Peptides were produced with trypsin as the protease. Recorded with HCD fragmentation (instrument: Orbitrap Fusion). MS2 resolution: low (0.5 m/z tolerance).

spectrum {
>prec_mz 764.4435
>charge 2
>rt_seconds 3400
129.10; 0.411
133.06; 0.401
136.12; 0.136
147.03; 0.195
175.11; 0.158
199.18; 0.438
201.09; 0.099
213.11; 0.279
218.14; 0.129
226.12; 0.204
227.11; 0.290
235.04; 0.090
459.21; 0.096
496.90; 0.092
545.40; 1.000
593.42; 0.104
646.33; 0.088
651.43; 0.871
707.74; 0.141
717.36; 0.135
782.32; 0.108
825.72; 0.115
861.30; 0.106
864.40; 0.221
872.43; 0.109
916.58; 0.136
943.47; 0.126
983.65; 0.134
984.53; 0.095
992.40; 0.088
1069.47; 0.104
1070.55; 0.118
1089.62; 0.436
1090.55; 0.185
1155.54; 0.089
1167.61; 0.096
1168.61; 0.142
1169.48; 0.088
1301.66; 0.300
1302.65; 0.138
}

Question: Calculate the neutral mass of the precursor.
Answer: (m/z − 1.00728) × 2 = 1526.872 Da.

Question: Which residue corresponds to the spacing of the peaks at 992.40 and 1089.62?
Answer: The separation is 97.22, consistent with proline (P) at residue mass 97.05.

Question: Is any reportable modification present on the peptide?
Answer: No reportable modification.

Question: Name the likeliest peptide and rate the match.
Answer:
1. ILPDPKFGSELLAK (near certain)

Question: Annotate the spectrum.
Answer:
ion	m/z
y1-18	129.10
y1	147.03
a2	199.18
y2-17	201.09
y2	218.14
b2	227.11
y9^2	496.90
y10^2	545.40
b6-18	646.33
y12^2	651.43
y7	717.36
y8	864.40
y9	992.40
y10	1089.62
y10 isotope	1090.55
y12	1301.66
y12 isotope	1302.65

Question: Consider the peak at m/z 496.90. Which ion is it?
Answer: That's y9^2 at m/z 496.90, in other words the last 9 residues (KFGSELLAK), charge 2+.

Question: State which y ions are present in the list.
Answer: y1, y2, y7, y8, y9, y10 and y12.

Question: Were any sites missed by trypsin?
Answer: n = 1; after K6.